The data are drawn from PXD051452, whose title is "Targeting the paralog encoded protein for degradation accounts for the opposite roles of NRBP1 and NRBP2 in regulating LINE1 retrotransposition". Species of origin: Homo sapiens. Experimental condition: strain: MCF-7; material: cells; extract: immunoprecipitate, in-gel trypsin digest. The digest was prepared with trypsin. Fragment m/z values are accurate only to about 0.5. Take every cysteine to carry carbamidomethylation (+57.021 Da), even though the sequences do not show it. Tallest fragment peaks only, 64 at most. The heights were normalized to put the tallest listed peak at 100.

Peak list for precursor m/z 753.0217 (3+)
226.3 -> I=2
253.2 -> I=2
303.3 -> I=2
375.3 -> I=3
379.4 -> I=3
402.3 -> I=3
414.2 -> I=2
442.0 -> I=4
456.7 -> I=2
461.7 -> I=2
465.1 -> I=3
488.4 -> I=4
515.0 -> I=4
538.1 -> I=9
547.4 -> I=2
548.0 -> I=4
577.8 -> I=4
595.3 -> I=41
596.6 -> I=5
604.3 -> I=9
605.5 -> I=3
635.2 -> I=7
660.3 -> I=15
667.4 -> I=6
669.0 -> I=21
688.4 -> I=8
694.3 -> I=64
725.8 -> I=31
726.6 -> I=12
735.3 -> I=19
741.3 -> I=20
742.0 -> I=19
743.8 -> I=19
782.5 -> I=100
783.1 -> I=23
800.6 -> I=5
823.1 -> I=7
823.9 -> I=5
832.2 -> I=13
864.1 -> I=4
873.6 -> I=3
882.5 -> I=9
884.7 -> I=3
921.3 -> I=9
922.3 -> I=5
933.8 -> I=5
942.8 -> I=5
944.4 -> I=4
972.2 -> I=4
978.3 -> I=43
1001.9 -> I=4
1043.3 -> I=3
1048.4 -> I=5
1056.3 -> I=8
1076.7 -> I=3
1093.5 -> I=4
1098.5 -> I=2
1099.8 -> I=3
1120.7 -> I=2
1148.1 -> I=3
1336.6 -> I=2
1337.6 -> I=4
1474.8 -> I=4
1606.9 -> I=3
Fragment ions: 375.3 -> y3 +NNK | 538.1 -> y4 +Y | 595.3 -> y5 +G | 694.3 -> y6 +V | 921.3 -> y8 +NI | 688.4 -> y12^2 | 978.3 -> y17^2 | 303.3 -> b2 +[Delta:H(2)C(2)]-YL | 882.5 -> b7 | 1093.5 -> b9 +PN | 547.4 -> b9^2 | 604.3 -> b10^2 +N | 1336.6 -> b11 +E | 669.0 -> b11^2 | 725.8 -> b12^2 +N | 782.5 -> b13^2 +I | 832.2 -> b14^2 +V | 1056.3 -> b18^2 | 922.3 -> y8 M+1
Suggested sequence: [Delta:H(2)C(2)]-YLTEHPDPNNENIVGYNNK
Estimated probability: 80%